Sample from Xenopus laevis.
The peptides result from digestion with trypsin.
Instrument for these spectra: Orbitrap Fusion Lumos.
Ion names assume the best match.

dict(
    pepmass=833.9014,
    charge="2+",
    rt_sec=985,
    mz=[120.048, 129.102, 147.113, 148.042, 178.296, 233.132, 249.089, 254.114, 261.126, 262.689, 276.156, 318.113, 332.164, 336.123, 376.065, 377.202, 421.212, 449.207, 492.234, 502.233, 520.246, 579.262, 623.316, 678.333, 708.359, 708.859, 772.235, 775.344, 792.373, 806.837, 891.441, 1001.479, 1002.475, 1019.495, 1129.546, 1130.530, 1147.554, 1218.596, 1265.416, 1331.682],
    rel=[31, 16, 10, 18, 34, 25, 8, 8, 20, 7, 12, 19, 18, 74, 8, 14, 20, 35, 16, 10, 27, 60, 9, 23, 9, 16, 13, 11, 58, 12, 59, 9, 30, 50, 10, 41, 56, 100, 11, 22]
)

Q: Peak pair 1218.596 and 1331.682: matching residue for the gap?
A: The step is 113.086; leucine or isoleucine (L/I) has residue mass 113.084 and matches it.

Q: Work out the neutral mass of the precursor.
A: By the relation M = (m/z − 1.00728) × 2, M is 1665.788 Da.

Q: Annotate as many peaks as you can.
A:
y1 147.113
y2 276.156
y3 377.202
y4 492.234
y5 579.262
y6 678.333
y7 792.373
y8 891.441
y9 1019.495
y10 1147.554
y11 1218.596
y12 1331.682
b3 336.123
b4 449.207
b5 520.246
y1-H2O 129.102
y7-NH3 775.344
y9-H2O 1001.479
y9-NH3 1002.475
y10-H2O 1129.546
y10-NH3 1130.530
b3-H2O 318.113
b5-H2O 502.233
a4 421.212
int M[Oxidation]I-CO 233.132
int TM[Oxidation] 249.089
int M[Oxidation]I 261.126
int M[Oxidation]IA 332.164

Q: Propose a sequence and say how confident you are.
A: {"STM[Oxidation]IAQQVNVSDTEK": 0.99}

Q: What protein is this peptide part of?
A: Ran GTPase-activating protein 1 (rangap1.L, Q7ZY43), residues 451 to 465; number of other genes with the same peptide: 1.

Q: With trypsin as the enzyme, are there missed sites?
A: No missed sites.